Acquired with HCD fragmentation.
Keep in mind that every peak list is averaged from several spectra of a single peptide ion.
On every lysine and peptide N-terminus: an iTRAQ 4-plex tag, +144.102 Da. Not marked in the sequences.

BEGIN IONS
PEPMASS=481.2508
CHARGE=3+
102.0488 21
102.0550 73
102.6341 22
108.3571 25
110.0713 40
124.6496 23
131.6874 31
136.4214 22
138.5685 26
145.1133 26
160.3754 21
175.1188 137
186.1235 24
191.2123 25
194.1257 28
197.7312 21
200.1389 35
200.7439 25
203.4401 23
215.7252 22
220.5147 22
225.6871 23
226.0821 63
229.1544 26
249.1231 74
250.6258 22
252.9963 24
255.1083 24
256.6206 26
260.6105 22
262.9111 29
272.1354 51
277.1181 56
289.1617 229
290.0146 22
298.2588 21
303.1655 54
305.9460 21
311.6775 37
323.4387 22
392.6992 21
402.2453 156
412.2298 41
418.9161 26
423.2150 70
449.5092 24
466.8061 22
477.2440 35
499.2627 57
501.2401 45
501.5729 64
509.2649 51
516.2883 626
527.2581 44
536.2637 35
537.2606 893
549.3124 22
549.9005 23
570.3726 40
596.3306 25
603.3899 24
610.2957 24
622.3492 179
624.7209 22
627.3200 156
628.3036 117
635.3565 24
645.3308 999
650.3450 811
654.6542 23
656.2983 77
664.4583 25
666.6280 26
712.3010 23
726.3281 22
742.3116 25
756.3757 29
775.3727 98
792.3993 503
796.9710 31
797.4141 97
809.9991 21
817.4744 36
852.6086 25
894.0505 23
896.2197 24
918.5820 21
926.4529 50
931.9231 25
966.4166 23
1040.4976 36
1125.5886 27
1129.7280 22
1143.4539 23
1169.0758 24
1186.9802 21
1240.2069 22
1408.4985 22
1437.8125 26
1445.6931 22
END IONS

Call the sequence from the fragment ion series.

Since the precursor at m/z 481.2508 has charge 3+, its neutral mass is 1440.731 Da.

y series read C-terminus first; origin at water plus a proton (19.018):
y1 175.1188: +156.1010 = R
y2 289.1617: +114.0429 = N
y3 402.2453: +113.0836 = L/I
y4 516.2883: +114.0430 = N
y5 645.3308: +129.0425 = E
y6 792.3993: +147.0685 = F
Spacing between the final y ion and MH+: 649.34 = an unresolved gap

b ions in order from the N-terminus, measured from a proton (1.007):
b2 423.2150: +422.2077 = a gap that fits D + Y, or F + M, after taking off the terminal +144.10 (order open)
b3 537.2606: +114.0456 = N
b4 650.3450: +113.0844 = L/I
b5 797.4141: +147.0691 = F
b6 926.4529: +129.0388 = E
b7 1040.4976: +114.0447 = N
Final b -> MH+ less water: 383.23 = an unresolved gap

These singly charged ions give only part of the sequence: {422.2077}NLFENLNR. L stands for leucine or isoleucine, which have the same mass.

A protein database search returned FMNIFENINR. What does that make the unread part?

422.2077: (itraq4)-FM, 422.211 by calculation
The peptide's calculated mass is 1440.731 Da.

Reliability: 99%
Ion assignments:
102.0550 immonium E
175.1188 y1
249.1231 int FE-CO
272.1354 y2-NH3
277.1181 int FE
289.1617 y2
402.2453 y3
423.2150 b2
499.2627 y4-NH3
509.2649 a3
516.2883 y4
537.2606 b3
622.3492 a4
627.3200 y5-H2O
628.3036 y5-NH3
645.3308 y5
650.3450 b4
775.3727 y6-NH3
792.3993 y6
797.4141 b5
926.4529 b6
1040.4976 b7